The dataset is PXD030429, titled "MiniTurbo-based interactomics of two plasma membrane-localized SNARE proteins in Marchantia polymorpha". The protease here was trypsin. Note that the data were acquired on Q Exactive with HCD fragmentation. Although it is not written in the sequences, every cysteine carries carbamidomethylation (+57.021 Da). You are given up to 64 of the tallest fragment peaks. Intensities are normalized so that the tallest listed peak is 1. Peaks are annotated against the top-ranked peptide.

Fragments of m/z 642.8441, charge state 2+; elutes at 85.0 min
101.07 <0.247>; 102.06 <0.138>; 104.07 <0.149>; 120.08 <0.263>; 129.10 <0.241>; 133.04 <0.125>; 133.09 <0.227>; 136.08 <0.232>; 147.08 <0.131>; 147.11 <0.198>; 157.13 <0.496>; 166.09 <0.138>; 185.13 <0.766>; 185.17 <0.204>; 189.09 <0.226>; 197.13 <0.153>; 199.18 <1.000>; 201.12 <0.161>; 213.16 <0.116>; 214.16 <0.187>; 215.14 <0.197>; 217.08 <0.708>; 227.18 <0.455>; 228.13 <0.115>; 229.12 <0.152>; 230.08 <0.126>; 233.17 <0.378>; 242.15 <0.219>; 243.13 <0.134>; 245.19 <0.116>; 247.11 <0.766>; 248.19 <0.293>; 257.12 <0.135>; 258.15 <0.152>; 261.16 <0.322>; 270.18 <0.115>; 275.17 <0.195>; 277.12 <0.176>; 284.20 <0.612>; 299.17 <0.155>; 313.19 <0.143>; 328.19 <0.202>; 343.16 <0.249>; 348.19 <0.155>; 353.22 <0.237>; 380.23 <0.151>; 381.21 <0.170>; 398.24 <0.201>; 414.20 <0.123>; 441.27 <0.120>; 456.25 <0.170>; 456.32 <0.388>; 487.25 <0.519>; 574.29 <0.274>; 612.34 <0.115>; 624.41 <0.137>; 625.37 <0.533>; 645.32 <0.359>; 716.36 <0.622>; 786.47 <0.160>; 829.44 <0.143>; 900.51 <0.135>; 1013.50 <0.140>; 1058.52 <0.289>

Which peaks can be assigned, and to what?
y1 at 147.11 | y2 at 275.17 | y4 at 487.25 | y5 at 574.29 | y6 at 645.32 | y7 at 716.36 | y8 at 829.44 | y10 at 1058.52 | b2 at 227.18 | b4 at 456.25 | y1-H2O at 129.10 | y2-NH3 at 258.15 | a2 at 199.18 | int. LND at 343.16 | int. NDLA at 414.20 | imm Q at 101.07

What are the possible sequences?
LLNDLAASPDQK [0.99]

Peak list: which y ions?
y1, y2, y4, y5, y6, y7, y8 and y10.

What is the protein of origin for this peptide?
SH3 domain-containing protein (AXG93_909s1190, A0A176VEG8), residues 85 to 96.

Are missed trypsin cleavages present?
No.

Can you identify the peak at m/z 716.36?
The ion y7 accounts for m/z 716.36: the last 7 residues (AASPDQK), charge 1+.